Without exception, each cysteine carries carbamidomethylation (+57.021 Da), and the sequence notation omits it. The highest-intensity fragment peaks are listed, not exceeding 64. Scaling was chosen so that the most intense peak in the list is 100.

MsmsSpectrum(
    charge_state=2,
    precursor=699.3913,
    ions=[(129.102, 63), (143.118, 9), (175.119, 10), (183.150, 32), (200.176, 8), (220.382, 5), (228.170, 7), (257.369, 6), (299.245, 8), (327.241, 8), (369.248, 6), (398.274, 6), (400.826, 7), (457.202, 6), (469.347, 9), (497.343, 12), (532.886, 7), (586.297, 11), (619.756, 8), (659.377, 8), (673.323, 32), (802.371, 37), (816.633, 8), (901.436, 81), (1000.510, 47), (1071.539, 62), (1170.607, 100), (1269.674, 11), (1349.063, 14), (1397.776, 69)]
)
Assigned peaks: 175.119 -> y1+; 200.176 -> a2+; 228.170 -> b2+; 299.245 -> a3+; 327.241 -> b3+; 369.248 -> internal VVAV; 398.274 -> b4+; 469.347 -> a5+; 497.343 -> b5+; 586.297 -> y5+; 673.323 -> y6+; 802.371 -> y7+; 901.436 -> y8+; 1000.510 -> y9+; 1071.539 -> y10+; 1170.607 -> y11+; 1269.674 -> y12+; 1397.776 -> p+
Potential peptides:
* KVVAVVESPQGER (0.99)
Molecular formula: C60H104N18O20; Calculated mass: 1396.7674 Da; Mass error: +0.4 ppm; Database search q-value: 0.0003; Protein match: Plasma membrane ATPase (SMACR_02399, A0A8S8ZI81); Protein's organism: Sordaria macrospora; Precursor neutral mass: 1396.768 Da

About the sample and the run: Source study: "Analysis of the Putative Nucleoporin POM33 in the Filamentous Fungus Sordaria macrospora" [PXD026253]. Organism: Sordaria macrospora. Sample conditions: material: mycelium; medium: biomalt maize medium (BMM), liquid; time: 3 days growth; extract: anti-TagRFP-T pulldown, in-gel tryptic digest. The peptides come from proteins digested with trypsin. Data acquired on Q Exactive HF. Charge deconvolution was applied to those fragments whose charge was readable.